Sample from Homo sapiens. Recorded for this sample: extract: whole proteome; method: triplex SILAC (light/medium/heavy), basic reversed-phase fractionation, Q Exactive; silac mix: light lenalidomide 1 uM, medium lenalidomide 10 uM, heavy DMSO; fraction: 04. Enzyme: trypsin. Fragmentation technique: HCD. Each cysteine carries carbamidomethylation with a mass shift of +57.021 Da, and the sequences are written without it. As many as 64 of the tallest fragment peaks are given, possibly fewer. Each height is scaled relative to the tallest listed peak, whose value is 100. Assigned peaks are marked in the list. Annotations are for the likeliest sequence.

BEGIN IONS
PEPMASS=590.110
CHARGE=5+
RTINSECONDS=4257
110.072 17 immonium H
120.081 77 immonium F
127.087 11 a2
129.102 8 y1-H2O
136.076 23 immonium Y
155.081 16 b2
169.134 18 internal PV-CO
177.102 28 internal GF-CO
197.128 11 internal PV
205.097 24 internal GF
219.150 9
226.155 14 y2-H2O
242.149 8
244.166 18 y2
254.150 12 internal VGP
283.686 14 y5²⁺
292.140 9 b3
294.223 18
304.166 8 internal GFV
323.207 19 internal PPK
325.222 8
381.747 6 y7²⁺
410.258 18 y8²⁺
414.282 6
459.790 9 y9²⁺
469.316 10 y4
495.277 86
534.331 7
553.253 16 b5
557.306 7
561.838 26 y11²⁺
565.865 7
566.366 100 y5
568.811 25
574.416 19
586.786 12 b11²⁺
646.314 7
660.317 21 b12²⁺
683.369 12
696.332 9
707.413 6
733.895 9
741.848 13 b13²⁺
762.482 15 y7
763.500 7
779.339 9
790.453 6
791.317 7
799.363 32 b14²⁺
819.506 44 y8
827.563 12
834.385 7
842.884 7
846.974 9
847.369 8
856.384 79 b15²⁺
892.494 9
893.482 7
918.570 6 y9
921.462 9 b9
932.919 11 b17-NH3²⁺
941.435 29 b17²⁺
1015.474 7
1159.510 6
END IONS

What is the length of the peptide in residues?
The peptide is 27 residues long.

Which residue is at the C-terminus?
Lysine, symbol K.

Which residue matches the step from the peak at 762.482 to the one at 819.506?
The residue matching the gap of 57.024 is glycine (G), residue mass 57.021.

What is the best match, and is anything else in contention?
#1 GPHFNPSAIHNFYDNIGFVGPVPPKPK	99%

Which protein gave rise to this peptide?
TGF-beta-activated kinase 1 and MAP3K7-binding protein 2 (TAB2, Q9NYJ8), residues 620 to 646.

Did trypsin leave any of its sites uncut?
No missed cleavages.

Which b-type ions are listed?
b2, b3, b5, b9, b11, b12, b13, b14, b15 and b17.